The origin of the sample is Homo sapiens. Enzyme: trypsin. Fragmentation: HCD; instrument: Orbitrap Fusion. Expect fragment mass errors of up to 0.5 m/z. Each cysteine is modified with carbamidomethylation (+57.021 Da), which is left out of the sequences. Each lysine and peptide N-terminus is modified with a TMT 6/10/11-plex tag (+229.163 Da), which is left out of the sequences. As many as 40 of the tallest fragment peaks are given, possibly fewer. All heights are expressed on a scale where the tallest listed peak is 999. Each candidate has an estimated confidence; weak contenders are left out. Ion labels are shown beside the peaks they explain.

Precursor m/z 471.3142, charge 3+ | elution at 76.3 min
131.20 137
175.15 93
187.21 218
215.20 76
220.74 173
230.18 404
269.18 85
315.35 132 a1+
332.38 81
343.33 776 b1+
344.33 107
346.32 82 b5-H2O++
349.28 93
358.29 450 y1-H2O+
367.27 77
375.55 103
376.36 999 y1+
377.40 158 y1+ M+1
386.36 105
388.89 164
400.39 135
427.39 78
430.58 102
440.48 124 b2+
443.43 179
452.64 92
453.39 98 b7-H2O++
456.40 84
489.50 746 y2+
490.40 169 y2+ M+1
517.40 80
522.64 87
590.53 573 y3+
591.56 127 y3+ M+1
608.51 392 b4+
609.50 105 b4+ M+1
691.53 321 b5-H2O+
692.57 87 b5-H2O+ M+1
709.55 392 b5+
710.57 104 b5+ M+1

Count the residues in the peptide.
Peptide length = 9 residues.

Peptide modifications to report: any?
None.

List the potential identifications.
LPPATLTLK, probability 0.99

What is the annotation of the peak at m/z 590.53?
m/z 590.53, ion y3+, the last 3 residues (TLK), charge 1+.

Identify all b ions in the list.
b1, b2, b4 and b5.

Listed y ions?
y1, y2 and y3.

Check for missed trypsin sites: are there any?
There are none.